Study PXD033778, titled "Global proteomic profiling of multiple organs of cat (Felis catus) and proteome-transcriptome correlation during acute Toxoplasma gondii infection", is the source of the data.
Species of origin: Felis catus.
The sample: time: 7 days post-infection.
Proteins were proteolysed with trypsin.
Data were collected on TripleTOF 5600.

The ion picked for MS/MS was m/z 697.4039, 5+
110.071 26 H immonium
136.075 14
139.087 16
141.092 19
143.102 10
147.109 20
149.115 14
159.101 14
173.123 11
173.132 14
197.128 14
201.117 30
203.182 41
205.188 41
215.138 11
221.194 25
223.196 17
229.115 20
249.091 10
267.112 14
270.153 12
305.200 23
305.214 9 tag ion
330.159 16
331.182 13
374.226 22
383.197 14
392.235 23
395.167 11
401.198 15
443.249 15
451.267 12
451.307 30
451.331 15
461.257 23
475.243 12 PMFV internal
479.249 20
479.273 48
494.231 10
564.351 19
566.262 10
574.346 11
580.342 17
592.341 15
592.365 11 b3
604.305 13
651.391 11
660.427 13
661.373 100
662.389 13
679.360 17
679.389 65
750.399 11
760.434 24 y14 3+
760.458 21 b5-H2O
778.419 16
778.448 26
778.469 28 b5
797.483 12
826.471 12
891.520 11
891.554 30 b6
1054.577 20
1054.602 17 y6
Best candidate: [iTRAQ8plex]-SSISVILTVEAVEHQVK[iTRAQ8plex]PMFVEK[iTRAQ8plex]
Estimated confidence: 90%
Could also be: none found
Modified residues: an iTRAQ 8-plex tag on the N-terminus, an iTRAQ 8-plex tag on K17 and an iTRAQ 8-plex tag on K23; Monoisotopic mass: 3481.9986 Da; Error: -4.5 ppm; Matched intensity: 14%; Protein match: Titin (TTN, A0ABI8A553); Protein positions: 1530-1552; Order not shown by the fragments: S1-I3, S4-V5, L7-V9, E10-K17, P18-K23